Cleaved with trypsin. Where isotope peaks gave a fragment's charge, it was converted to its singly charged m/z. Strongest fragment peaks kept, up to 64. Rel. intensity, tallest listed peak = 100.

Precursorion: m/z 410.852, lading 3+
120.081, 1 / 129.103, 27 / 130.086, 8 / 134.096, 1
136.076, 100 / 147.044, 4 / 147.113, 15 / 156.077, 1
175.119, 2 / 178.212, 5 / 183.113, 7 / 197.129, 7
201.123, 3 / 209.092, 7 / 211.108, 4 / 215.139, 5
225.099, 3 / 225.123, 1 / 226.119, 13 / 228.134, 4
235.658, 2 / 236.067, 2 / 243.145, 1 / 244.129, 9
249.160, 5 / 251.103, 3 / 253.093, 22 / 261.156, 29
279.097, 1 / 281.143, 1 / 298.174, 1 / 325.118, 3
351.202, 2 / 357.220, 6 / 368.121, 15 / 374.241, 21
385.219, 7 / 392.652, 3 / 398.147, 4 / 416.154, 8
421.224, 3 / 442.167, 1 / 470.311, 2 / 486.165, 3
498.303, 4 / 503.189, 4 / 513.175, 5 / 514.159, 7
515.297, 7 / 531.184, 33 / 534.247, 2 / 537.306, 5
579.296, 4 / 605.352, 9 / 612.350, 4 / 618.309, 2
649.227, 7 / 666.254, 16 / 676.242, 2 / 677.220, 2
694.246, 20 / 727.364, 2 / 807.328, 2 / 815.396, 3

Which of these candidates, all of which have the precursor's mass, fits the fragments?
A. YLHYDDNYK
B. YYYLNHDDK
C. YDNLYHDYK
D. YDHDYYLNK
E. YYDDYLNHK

D, which is YDHDYYLNK. In terms of matched b and y ions, the counts are 3 for A, 2 for B, 3 for C, 10 for D and 3 for E.

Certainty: confident
Peak identities:
129.103: y1-H2O
130.086: y1-NH3
136.076: Imm-Y
147.113: y1
225.099: DH-CO internal
228.134: LN internal
243.145: y2-H2O
244.129: y2-NH3
251.103: a2
253.093: DH internal
261.156: y2
279.097: b2
368.121: DHD internal
374.241: y3
398.147: b3-H2O
416.154: b3
503.189: a4
513.175: b4-H2O
531.184: b4
534.247: y8 2+
537.306: y4
666.254: a5
676.242: b5-H2O
694.246: b5
815.396: y6